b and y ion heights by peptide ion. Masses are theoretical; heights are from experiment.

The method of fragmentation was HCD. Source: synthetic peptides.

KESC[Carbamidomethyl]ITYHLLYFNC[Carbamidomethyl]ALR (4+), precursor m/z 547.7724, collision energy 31
175.1190 / 41.0% = y1;
180.1237 / 1.0% = y3^2+;
258.1448 / 4.0% = b2;
260.1390 / 12.0% = y4^2+;
288.2030 / 78.0% = y2;
317.1605 / 4.0% = y5^2+;
359.2401 / 68.0% = y3;
360.1733 / 1.0% = b6^2+;
505.2075 / 9.0% = b4;
510.2344 / 91.0% = b8^2+;
519.2708 / 75.0% = y4;
566.7764 / 99.0% = b9^2+;
615.3043 / 4.0% = y14^3+;
618.2916 / 9.0% = b5;
623.3184 / 100.0% = b10^2+;
633.3137 / 42.0% = y5;
704.8501 / 67.0% = b11^2+;
719.3392 / 2.0% = b6;
778.3843 / 19.0% = b12^2+;
780.3821 / 5.0% = y6;
835.4058 / 8.0% = b13^2+;
882.4026 / 13.0% = b7;
1019.4615 / 9.0% = b8;
1132.5455 / 4.0% = b9;
1245.6296 / 4.0% = b10

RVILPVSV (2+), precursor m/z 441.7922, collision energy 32
118.0863 / 28.0% = y1;
205.1183 / 62.0% = y2;
241.6761 / 1.0% = b4^2+;
290.2025 / 6.0% = b5^2+;
369.2609 / 11.0% = b3;
401.2395 / 2.0% = y4;
482.3449 / 100.0% = b4;
579.3977 / 7.0% = b5;
678.4661 / 65.0% = b6;
765.4981 / 15.0% = b7

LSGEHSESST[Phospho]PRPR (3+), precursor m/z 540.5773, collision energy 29
175.1190 / 1.0% = y1;
201.1234 / 5.0% = b2;
263.1664 / 100.0% = y4^2+;
272.1717 / 5.0% = y2;
387.1874 / 2.0% = b4;
440.7055 / 2.0% = y7^2+;
524.2463 / 4.0% = b5;
525.3256 / 4.0% = y4;
548.7428 / 6.0% = y9^2+;
611.2784 / 2.0% = b6;
617.2722 / 8.0% = y10^2+;
674.7801 / 2.0% = b12^2+;
710.3043 / 8.0% = y12^2+;
740.3210 / 3.0% = b7;
753.8203 / 8.0% = y13^2+;
827.3530 / 3.0% = b8

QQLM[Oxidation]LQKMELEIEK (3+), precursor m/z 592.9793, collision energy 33
147.1128 / 84.5% = y1;
257.1244 / 16.9% = b2;
276.1554 / 49.3% = y2;
370.2085 / 4.2% = b3;
389.2395 / 46.5% = y3;
446.2282 / 7.0% = y7^2+;
510.2757 / 59.1% = y8^2+;
517.2439 / 8.5% = b4;
518.2820 / 36.6% = y4;
573.7859 / 2.8% = b9^2+;
574.3050 / 11.3% = y9^2+;
630.3279 / 14.1% = b5;
630.8470 / 43.7% = y10^2+;
631.3661 / 83.1% = y5;
704.3647 / 64.8% = y11^2+;
758.3865 / 7.0% = b6;
760.4087 / 80.3% = y6;
760.9068 / 66.2% = y12^2+;
815.9126 / 4.2% = b13^2+;
824.9360 / 2.8% = y13^2+;
891.4492 / 100.0% = y7;
1019.5442 / 56.3% = y8;
1147.6028 / 9.9% = y9;
1260.6868 / 8.5% = y10

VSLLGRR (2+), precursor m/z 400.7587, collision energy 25
175.1190 / 61.0% = y1;
187.1077 / 43.0% = b2;
251.1664 / 10.0% = y4^2+;
300.1918 / 16.0% = b3;
307.7085 / 70.0% = y5^2+;
331.2201 / 2.0% = y2;
351.2245 / 100.0% = y6^2+;
388.2415 / 48.0% = y3;
413.2758 / 3.0% = b4;
501.3256 / 51.0% = y4;
614.4097 / 30.0% = y5;
626.3984 / 45.0% = b6;
701.4417 / 41.0% = y6

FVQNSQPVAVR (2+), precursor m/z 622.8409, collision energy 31
175.1190 / 21.0% = y1;
247.1441 / 23.0% = b2;
271.1765 / 3.0% = y5^2+;
274.1874 / 7.0% = y2;
345.2245 / 18.0% = y3;
375.2027 / 17.0% = b3;
444.2929 / 3.0% = y4;
489.2456 / 4.0% = b4;
499.7725 / 11.0% = y9^2+;
541.3456 / 100.0% = y5;
576.2776 / 7.0% = b5;
669.4042 / 20.0% = y6;
704.3362 / 3.0% = b6;
756.4363 / 39.0% = y7;
870.4792 / 67.0% = y8;
998.5378 / 55.0% = y9

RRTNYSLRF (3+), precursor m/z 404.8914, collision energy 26
157.1084 / 11.0% = b2^2+;
166.0863 / 35.0% = y1;
207.6322 / 8.0% = b3^2+;
261.6554 / 3.0% = y4^2+;
264.6537 / 13.0% = b4^2+;
322.1874 / 15.0% = y2;
343.1870 / 7.0% = y5^2+;
346.1854 / 12.0% = b5^2+;
389.7014 / 30.0% = b6^2+;
400.2085 / 3.0% = y6^2+;
435.2714 / 76.0% = y3;
446.2434 / 48.0% = b7^2+;
522.3035 / 100.0% = y4;
528.7829 / 11.0% = y8^2+;
685.3668 / 21.0% = y5;
799.4097 / 7.0% = y6;
900.4574 / 7.0% = y7